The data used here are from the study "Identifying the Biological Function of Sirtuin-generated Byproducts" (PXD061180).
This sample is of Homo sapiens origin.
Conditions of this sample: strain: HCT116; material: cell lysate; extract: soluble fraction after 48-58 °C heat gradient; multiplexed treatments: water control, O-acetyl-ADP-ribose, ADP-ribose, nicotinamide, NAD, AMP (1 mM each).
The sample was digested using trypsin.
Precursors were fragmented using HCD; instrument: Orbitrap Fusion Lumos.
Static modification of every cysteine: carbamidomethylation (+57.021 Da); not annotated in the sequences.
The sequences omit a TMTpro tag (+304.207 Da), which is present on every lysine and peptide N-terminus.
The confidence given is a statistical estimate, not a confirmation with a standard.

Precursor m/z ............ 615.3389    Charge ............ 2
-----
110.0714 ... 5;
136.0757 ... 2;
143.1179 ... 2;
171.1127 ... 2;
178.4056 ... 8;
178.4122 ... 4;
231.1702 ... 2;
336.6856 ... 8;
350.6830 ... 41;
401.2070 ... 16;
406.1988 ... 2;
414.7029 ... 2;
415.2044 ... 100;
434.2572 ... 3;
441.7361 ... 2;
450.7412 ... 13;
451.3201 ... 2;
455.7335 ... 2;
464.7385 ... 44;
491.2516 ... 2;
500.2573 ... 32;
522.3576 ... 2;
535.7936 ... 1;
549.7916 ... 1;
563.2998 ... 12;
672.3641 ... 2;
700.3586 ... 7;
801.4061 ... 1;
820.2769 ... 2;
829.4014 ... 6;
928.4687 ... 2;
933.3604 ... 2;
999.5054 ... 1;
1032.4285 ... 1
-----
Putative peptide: EEHEVAVL [0.99]
Elemental formula: C48[13C]7H89N11[15N]2O18
Calculated mass: 1228.6624 Da
Share of listed intensity explained: 68%
Cleavages seen: 7 of 7
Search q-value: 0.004
Interpreted peaks: 231.1702 -> y2, 434.2572 -> b1, 563.2998 -> b2, 700.3586 -> b3, 829.4014 -> b4, 415.2044 -> b4 2+, 928.4687 -> b5, 464.7385 -> b5 2+, 999.5054 -> b6, 500.2573 -> b6 2+, 549.7916 -> b7 2+, 406.1988 -> b4-H2O 2+, 455.7335 -> b5-H2O 2+, 491.2516 -> b6-H2O 2+, 672.3641 -> a3, 801.4061 -> a4, 143.1179 -> VA-CO internal, 171.1127 -> VA internal, 110.0714 -> imm(H)